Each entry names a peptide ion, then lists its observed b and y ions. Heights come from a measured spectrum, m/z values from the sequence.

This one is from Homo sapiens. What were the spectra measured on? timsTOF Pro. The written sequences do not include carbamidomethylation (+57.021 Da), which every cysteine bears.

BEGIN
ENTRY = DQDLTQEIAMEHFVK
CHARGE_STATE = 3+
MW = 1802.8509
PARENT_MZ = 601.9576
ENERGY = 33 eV
mz: 244.093, int: 83 b2
mz: 246.181, int: 63 y2
mz: 359.120, int: 54 b3
mz: 393.250, int: 100 y3
mz: 395.699, int: 69 y6++
mz: 431.218, int: 97 y7++
mz: 472.204, int: 52 b4
mz: 530.309, int: 55 y4
mz: 573.251, int: 59 b5
mz: 616.311, int: 98 y10++
mz: 659.351, int: 13 y5
mz: 666.834, int: 91 y11++
mz: 701.310, int: 47 b6
mz: 790.392, int: 62 y6
mz: 829.380, int: 72 b14++
mz: 861.429, int: 18 y7
mz: 974.513, int: 66 y8
mz: 1103.555, int: 19 y9
mz: 1231.614, int: 72 y10
END

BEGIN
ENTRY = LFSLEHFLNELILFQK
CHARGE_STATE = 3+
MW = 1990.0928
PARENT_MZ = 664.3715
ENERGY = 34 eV
mz: 261.160, int: 95 b2
mz: 422.240, int: 98 y3
mz: 437.727, int: 100 b7++
mz: 535.324, int: 54 y4
mz: 701.398, int: 45 y11++
mz: 727.377, int: 75 b6
mz: 761.492, int: 64 y6
mz: 765.919, int: 62 y12++
mz: 890.535, int: 8 y7
mz: 939.512, int: 78 y15++
mz: 1004.578, int: 29 y8
mz: 1117.662, int: 22 y9
mz: 1230.615, int: 35 b10
mz: 1264.730, int: 69 y10
END

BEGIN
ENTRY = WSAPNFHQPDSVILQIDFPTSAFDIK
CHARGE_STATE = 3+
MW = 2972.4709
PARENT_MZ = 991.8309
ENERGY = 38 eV
mz: 522.292, int: 36 y4
mz: 593.329, int: 19 y5
mz: 683.812, int: 100 b12++
mz: 691.354, int: 50 y12++
mz: 740.354, int: 45 b13++
mz: 796.896, int: 68 b14++
mz: 860.926, int: 39 b15++
mz: 878.462, int: 24 y8
mz: 917.468, int: 26 b16++
mz: 968.437, int: 27 b8
mz: 974.981, int: 49 b17++
mz: 1003.528, int: 32 y18++
mz: 1025.530, int: 31 y9
mz: 1048.515, int: 36 b18++
mz: 1140.557, int: 30 y10
mz: 1180.517, int: 32 b10
mz: 1253.641, int: 33 y11
mz: 1315.168, int: 25 y23++
mz: 1479.702, int: 12 b13
END

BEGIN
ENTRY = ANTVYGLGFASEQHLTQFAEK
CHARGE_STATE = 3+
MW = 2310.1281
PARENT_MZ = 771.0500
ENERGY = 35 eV
mz: 287.135, int: 50 b3
mz: 347.193, int: 69 y3
mz: 386.203, int: 80 b4
mz: 549.267, int: 88 b5
mz: 606.288, int: 25 b6
mz: 622.320, int: 66 y5
mz: 659.325, int: 90 y11++
mz: 694.844, int: 38 y12++
mz: 723.367, int: 10 y6
mz: 768.378, int: 100 y13++
mz: 796.889, int: 89 y14++
mz: 836.451, int: 56 y7
mz: 853.431, int: 45 y15++
mz: 881.942, int: 99 y16++
mz: 963.473, int: 71 y17++
mz: 973.510, int: 57 y8
mz: 1013.007, int: 72 y18++
mz: 1063.531, int: 77 y19++
mz: 1101.569, int: 38 y9
END

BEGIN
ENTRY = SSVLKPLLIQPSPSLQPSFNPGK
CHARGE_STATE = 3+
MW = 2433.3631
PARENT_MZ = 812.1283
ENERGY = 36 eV
mz: 274.140, int: 67 b3
mz: 301.187, int: 53 y3
mz: 387.224, int: 39 b4
mz: 415.230, int: 100 y4
mz: 419.773, int: 71 b8++
mz: 476.315, int: 73 b9++
mz: 540.345, int: 63 b10++
mz: 562.298, int: 63 y5
mz: 586.309, int: 64 y11++
mz: 588.871, int: 72 b11++
mz: 649.330, int: 41 y6
mz: 678.351, int: 56 y13++
mz: 725.456, int: 71 b7
mz: 742.381, int: 56 y14++
mz: 746.383, int: 50 y7
mz: 838.540, int: 33 b8
mz: 874.442, int: 43 y8
mz: 951.624, int: 24 b9
mz: 987.526, int: 23 y9
mz: 1024.581, int: 71 y19++
mz: 1067.599, int: 39 b20++
mz: 1074.558, int: 28 y10
mz: 1079.682, int: 47 b10
mz: 1171.611, int: 47 y11
mz: 1263.767, int: 31 b12
mz: 1355.695, int: 18 y13
END

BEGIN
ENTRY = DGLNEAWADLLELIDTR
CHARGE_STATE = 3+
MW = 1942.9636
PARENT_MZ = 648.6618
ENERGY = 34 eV
mz: 276.167, int: 58 y2
mz: 391.194, int: 59 y3
mz: 400.183, int: 100 b4
mz: 504.278, int: 93 y4
mz: 529.225, int: 24 b5
mz: 600.262, int: 69 b6
mz: 617.362, int: 71 y5
mz: 746.404, int: 84 y6
mz: 786.342, int: 40 b7
mz: 859.488, int: 46 y7
mz: 972.406, int: 41 b9
mz: 972.572, int: 31 y8
mz: 1087.599, int: 41 y9
END

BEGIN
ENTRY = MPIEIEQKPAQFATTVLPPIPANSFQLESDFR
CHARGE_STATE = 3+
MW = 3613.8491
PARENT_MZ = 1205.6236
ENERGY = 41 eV
mz: 524.246, int: 55 y4
mz: 653.289, int: 31 y5
mz: 705.836, int: 72 y12++
mz: 841.412, int: 20 b7
mz: 843.432, int: 73 b15++
mz: 859.431, int: 100 y15++
mz: 892.966, int: 45 b16++
mz: 915.973, int: 28 y16++
mz: 949.508, int: 92 b17++
mz: 969.507, int: 16 b8
mz: 998.035, int: 34 b18++
mz: 1103.103, int: 49 b20++
mz: 1287.685, int: 38 b24++
mz: 1410.665, int: 11 y12
END

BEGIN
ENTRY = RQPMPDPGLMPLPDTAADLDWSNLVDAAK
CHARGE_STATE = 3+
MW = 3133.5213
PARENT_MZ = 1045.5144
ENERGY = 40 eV
mz: 496.753, int: 76 b9++
mz: 503.282, int: 67 y5
mz: 513.260, int: 55 b4
mz: 562.273, int: 85 b10++
mz: 610.799, int: 61 b11++
mz: 725.340, int: 36 b6
mz: 730.409, int: 7 y7
mz: 879.414, int: 7 b8
mz: 894.942, int: 46 b17++
mz: 901.434, int: 100 y17++
mz: 952.456, int: 37 b18++
mz: 992.498, int: 46 b9
mz: 1003.521, int: 36 y9
mz: 1006.502, int: 51 y19++
mz: 1008.998, int: 47 b19++
mz: 1066.511, int: 43 b20++
mz: 1118.548, int: 42 y10
mz: 1123.539, int: 13 b10
mz: 1231.632, int: 43 y11
mz: 1333.676, int: 25 b12
END